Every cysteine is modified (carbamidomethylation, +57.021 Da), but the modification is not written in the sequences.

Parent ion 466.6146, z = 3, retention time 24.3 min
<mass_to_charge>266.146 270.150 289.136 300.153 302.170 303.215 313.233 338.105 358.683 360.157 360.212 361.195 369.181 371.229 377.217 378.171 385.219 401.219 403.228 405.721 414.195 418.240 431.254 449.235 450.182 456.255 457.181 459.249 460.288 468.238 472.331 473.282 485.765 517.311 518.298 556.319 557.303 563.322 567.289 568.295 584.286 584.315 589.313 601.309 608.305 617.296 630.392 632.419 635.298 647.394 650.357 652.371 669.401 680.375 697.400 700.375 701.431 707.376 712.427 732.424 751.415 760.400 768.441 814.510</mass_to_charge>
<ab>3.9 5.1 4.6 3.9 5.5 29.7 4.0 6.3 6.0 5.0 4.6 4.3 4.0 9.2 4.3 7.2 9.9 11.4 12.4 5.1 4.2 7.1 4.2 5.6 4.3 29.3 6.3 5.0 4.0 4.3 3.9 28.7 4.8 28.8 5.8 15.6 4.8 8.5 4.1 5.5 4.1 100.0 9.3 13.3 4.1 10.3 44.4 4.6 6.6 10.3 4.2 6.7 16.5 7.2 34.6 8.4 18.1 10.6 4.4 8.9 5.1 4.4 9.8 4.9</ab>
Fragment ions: 303.215 [y(2) +KR]; 418.240 [y(3) +D]; 517.311 [y(4) +V]; 630.392 [y(5) +I]; 701.431 [y(6) +A]; 814.510 [y(7) +L]; 385.219 [b(3) +RID]; 456.255 [b(4) +A]; 584.315 [b(5) +Q]; 697.400 [b(6) +L]; 768.441 [b(7) +A]; 401.219 [y(3)-NH3]; 567.289 [b(5)-NH3]; 680.375 [b(6)-NH3]; 751.415 [b(7)-NH3]; 556.319 [a(5)]; 669.401 [a(6)]
Proposed sequence: RIDAQLAIVDKR (prob. 99%)
Modified residues: none

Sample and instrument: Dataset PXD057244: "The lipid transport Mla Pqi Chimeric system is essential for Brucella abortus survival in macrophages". This one is from Brucella abortus. Sample conditions: material: cell lysate; extract: Strep-tag affinity pull-down of MpcA (MagStrep XT beads). Protease: trypsin. MS instrument: timsTOF Pro.